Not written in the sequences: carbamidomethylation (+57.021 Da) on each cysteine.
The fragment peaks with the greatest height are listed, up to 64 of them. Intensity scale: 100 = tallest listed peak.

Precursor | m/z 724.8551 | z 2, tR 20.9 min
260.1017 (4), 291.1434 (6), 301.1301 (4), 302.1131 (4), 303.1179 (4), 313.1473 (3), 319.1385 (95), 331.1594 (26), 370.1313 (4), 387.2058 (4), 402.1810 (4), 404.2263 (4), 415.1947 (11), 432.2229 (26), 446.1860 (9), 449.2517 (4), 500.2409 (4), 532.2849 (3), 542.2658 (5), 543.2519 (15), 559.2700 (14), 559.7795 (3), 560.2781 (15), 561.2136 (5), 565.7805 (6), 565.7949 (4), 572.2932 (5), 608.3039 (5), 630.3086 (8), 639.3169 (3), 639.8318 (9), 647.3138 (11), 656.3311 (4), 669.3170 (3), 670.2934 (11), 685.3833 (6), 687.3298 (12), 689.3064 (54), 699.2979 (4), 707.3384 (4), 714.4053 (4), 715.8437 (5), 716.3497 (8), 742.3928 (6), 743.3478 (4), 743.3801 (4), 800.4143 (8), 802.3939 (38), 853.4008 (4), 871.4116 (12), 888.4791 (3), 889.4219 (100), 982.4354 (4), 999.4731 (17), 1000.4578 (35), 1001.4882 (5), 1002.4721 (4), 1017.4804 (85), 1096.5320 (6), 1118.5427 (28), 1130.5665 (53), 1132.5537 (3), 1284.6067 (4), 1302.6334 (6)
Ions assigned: y3 (331.16), y4 (446.19), y5 (561.21), y6 (689.31), y7 (802.39), y8 (889.42), y9 (1017.48), y10 (1130.57), y11²⁺ (639.32), b3 (319.14), b4 (432.22), b5 (560.28), b6 (647.31), b8 (888.48), b10 (1118.54), b10²⁺ (559.78), b11²⁺ (608.30), b12 (1302.63), y3-H2O (313.15), y8-H2O (871.41), y9-H2O (999.47), y9-NH3 (1000.46), y9-H2O²⁺ (500.24), y11-H2O²⁺ (630.31), b3-H2O (301.13), b3-NH3 (302.11), b4-NH3 (415.19), b5-H2O (542.27), b5-NH3 (543.25), b7-H2O (742.39), b7-NH3 (743.38), b12-H2O (1284.61), a3 (291.14), a4 (404.23), a5 (532.28), p-H2O²⁺ (715.84), p-H2O²⁺ 13C (716.35)
Ranking:
1. NGFIQSLKDDPSQ | 0.99
Mods: none; Precursor error: +0.9 ppm; Cleavages seen: 11 of 12; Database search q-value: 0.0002; From protein: Immunoglobulin G-binding protein A (spa, P38507); Protein's organism: Staphylococcus aureus; Measured neutral mass: 1447.696 Da; Specificity: one end was not made by the enzyme; Order taken from the database: N1-G2

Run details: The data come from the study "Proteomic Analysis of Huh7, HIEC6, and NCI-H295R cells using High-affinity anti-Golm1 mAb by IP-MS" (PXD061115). This sample is of Homo sapiens origin. Sample details: strain: NCI-H295R; treatment: anti-Golm1 (GP73) antibody pull-down; extract: immunoprecipitation. Digestion: trypsin. Source instrument: Bruker Daltonics timsTOF series.